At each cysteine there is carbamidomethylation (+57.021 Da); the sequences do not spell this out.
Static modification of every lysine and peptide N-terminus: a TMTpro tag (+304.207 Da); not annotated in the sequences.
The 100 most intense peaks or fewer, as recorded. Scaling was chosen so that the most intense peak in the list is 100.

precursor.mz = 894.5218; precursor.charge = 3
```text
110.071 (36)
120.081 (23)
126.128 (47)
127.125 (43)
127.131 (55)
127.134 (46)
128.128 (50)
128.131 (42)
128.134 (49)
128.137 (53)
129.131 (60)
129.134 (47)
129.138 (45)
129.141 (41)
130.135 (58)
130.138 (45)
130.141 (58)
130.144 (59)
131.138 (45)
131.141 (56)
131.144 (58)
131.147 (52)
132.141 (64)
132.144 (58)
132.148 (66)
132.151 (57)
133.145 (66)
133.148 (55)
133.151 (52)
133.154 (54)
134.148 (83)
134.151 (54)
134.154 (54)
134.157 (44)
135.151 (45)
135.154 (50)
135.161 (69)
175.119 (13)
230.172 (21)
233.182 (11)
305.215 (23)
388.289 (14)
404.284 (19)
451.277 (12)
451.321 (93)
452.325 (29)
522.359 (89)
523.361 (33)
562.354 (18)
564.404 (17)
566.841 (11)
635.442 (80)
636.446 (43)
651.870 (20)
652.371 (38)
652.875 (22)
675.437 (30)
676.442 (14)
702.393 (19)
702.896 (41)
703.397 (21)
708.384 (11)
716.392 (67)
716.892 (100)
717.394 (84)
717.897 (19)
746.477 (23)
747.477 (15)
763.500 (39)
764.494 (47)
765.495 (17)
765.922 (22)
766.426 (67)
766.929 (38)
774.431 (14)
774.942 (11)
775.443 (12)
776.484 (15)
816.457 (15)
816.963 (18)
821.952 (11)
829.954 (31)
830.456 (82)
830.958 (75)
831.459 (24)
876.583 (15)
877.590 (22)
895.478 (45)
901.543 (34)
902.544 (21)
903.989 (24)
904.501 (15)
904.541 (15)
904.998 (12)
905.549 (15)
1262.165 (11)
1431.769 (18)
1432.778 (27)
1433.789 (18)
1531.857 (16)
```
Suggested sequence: RVEILSEGNEVQFIQLAK (firm, 98%)
Mods: only the fixed ones | Chemical formula: C108[13C]14H203N27[15N]4O35 | Protein match: Rac GTPase-activating protein 1 (RACGAP1, Q9H0H5) | Location: 18-35 | Species: Homo sapiens | Order taken from the database: R1-N9
Identified fragments: 120.081 imm(F), 126.128 reporter ion, 127.125 reporter ion, 127.131 reporter ion, 127.134 reporter ion, 128.128 reporter ion, 128.131 reporter ion, 128.134 reporter ion, 128.137 reporter ion, 129.131 reporter ion, 129.134 reporter ion, 129.138 reporter ion, 129.141 reporter ion, 130.135 reporter ion, 130.138 reporter ion, 130.141 reporter ion, 130.144 reporter ion, 131.138 reporter ion, 131.141 reporter ion, 131.144 reporter ion, 131.147 reporter ion, 132.141 reporter ion, 132.144 reporter ion, 132.148 reporter ion, 132.151 reporter ion, 133.145 reporter ion, 133.148 reporter ion, 133.151 reporter ion, 133.154 reporter ion, 134.148 reporter ion, 134.151 reporter ion, 134.154 reporter ion, 134.157 reporter ion, 135.151 reporter ion, 135.154 reporter ion, 135.161 reporter ion, 305.215 whole tag, 451.321 y1, 452.325 y1 M+1, 522.359 y2, 523.361 y2 M+1, 635.442 y3, 636.446 y3 M+1, 651.870 b9++, 716.392 b10++, 716.892 b10++ M+1, 717.394 b10++ M+2, 717.897 b10++ M+3, 746.477 y4-NH3, 747.477 y4-NH3 M+1, 763.500 y4, 765.922 b11++, 829.954 b12++, 876.583 y5, 1431.769 b10, 1432.778 b10 M+1, 1433.789 b10 M+2
Apparently also in the isolation window: VSALTQMESACVSIHEALK/3 at m/z 894.82, with 562.354 b3, 564.404 y2, 675.437 b4, 776.484 b5, 901.543 y5, 904.541 b6

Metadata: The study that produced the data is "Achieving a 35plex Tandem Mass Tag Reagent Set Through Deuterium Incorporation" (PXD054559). Species of origin: Homo sapiens. The sample: material: cells. The protease here was trypsin. Fragmentation was carried out by HCD.